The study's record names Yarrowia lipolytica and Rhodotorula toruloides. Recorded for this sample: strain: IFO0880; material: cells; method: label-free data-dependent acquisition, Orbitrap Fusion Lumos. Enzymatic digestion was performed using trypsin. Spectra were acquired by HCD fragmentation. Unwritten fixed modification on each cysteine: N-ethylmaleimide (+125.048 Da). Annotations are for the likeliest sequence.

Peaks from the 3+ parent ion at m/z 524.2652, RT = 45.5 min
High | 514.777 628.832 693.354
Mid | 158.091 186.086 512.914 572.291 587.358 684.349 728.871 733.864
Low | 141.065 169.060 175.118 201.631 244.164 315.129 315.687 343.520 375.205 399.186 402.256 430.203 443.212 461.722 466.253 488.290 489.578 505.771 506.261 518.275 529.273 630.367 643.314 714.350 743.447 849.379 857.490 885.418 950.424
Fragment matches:
175.118 y1
402.256 y3
201.631 y3^2
630.367 y5
315.687 y5^2
466.253 y8^2
514.777 y9^2
572.291 y10^2
628.832 y11^2
693.354 y12^2
728.871 y13^2
186.086 b2
315.129 b3
505.771 y9-H2O^2
506.261 y9-NH3^2
684.349 y12-H2O^2
169.060 b2-NH3
158.091 a2
399.186 internal DPSV
443.212 internal VDLD
Peptide matches:
- NAELDPSVDLDARR, very strong
Error: -0.6 ppm
Matched intensity: 74%
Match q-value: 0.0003